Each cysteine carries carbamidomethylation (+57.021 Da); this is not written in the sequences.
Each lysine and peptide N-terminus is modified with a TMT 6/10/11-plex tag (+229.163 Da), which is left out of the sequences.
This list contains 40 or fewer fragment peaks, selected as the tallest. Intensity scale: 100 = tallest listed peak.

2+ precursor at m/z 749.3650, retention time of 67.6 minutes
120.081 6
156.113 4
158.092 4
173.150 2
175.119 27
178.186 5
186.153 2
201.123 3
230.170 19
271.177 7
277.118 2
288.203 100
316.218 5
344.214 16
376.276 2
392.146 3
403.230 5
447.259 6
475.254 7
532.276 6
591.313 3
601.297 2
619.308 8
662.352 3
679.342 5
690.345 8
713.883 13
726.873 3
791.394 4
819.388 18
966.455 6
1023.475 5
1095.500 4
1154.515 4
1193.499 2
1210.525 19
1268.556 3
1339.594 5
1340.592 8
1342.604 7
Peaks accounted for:
y(2)	288.203
y(1)	175.119
tag ion	230.170
b(9)	1210.525
b(6)	819.388
b(1)	344.214
b(4)	619.308
b(5)	690.345
y(2)-NH3	271.177
b(2)	475.254
b(7)	966.455
a(2)	447.259
immonium F	120.081
b(3)	532.276
a(1)	316.218
y(5)	679.342
y(9)	1023.475
y(3)	403.230
a(6)	791.394
y(1)-NH3	158.092
b(8)	1095.500
y(10)	1154.515
a(4)	591.313
a(5)	662.352
int. FED	392.146
b(9)-NH3	1193.499
b(4)-H2O	601.297
int. EF	277.118
Peptide candidates:
1. NMGSAEFEDIR, probability 0.99
Formula: C60[13C]4H101N16[15N]O22S
Monoisotopic mass: 1496.7132 Da
Precursor error: +1.5 ppm
Explained intensity: 84%
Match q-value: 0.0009
Source protein: Collagen alpha-6(VI) chain (COL6A6, A6NMZ7)
Protein positions: 1975-1985
Protein's organism: Homo sapiens
Stretches of unproven order: none

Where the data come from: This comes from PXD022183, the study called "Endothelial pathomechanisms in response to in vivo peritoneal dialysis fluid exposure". Derived from Homo sapiens. Digestion protease: trypsin. Measured on Q Exactive (HCD).